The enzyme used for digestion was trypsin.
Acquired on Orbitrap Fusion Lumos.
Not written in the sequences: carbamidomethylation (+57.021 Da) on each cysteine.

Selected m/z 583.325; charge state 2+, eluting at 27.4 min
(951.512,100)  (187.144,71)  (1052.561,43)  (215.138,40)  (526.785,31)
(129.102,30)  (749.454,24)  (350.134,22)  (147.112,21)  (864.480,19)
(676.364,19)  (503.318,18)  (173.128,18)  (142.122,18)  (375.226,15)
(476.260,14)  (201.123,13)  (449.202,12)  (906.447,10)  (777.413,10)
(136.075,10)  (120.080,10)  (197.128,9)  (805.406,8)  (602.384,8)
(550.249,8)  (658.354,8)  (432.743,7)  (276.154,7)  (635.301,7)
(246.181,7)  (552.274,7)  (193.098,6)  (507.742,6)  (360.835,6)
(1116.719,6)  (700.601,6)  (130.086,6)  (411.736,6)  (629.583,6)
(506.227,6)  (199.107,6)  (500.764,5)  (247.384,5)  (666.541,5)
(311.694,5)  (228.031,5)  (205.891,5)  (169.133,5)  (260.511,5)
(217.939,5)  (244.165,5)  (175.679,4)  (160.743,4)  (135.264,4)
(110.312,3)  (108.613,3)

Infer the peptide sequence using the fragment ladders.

For precursor m/z 583.325 and charge 2+: neutral mass 1164.635 Da.

y ladder as read from the C-terminus, with water plus a proton (19.018) as the base:
y1 147.112: +128.094 = K
y2 276.154: +129.042 = E
y3 375.226: +99.072 = V
y4 503.318: +128.092 = K
y5 602.384: +99.066 = V
y6 749.454: +147.070 = F
y7 864.480: +115.026 = D
y8 951.512: +87.032 = S
y9 1052.561: +101.049 = T
From the final y ion to the full peptide (MH+): 113.08 = L/I

It matches ITSDFVKVEK, which is 1164.639 Da by calculation. The steps do not tell L from I, so the letters chosen there are not shown by the ladders.

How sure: 0.99
Annotated peaks:
147.112	y1+
276.154	y2+
375.226	y3+
503.318	y4+
602.384	y5+
749.454	y6+
864.480	y7+
432.743	y7++
951.512	y8+
476.260	y8++
1052.561	y9+
526.785	y9++
215.138	b2+
129.102	y1-H2O+
130.086	y1-NH3+
197.128	b2-H2O+
187.144	a2+
350.134	int SDF
449.202	int SDFV
120.080	imm(F)